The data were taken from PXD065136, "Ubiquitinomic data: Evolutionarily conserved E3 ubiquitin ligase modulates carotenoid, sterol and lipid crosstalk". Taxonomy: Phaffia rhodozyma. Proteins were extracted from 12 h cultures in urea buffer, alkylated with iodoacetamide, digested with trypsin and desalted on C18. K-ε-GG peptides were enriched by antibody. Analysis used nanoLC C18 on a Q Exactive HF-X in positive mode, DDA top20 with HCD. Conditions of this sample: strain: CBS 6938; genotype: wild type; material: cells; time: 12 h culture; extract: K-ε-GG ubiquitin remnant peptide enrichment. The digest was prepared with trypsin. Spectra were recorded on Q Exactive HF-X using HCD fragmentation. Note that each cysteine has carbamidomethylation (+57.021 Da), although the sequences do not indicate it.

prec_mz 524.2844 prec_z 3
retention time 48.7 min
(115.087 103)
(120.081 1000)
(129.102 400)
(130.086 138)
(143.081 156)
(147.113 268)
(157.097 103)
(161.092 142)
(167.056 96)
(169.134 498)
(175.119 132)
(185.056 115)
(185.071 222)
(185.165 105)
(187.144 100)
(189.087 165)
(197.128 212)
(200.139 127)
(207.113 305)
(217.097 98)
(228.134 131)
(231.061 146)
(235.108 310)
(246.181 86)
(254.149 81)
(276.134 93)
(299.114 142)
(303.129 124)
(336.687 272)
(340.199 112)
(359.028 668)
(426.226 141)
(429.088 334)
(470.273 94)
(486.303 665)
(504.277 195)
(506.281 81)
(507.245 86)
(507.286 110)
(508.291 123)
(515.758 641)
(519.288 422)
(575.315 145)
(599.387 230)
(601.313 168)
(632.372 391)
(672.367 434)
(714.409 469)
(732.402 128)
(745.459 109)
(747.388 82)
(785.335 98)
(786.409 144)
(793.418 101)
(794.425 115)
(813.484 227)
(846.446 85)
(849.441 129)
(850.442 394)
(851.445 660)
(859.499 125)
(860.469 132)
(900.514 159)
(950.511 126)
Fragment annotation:
129.102 y1-H2O
130.086 y1-NH3
147.113 y1
336.687 y7 2+
504.277 y5
575.315 y6
601.313 b4
672.367 y7
786.409 y8
Proposed peptide: MK(gg)LNIANPATGAQK (firm, 99%)
Mods: a diglycine remnant of ubiquitin on K2
Error: +1.1 ppm
Intensity explained: 15%
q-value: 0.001
Order not shown by the fragments: M1-N4, I5-A6, T10-Q13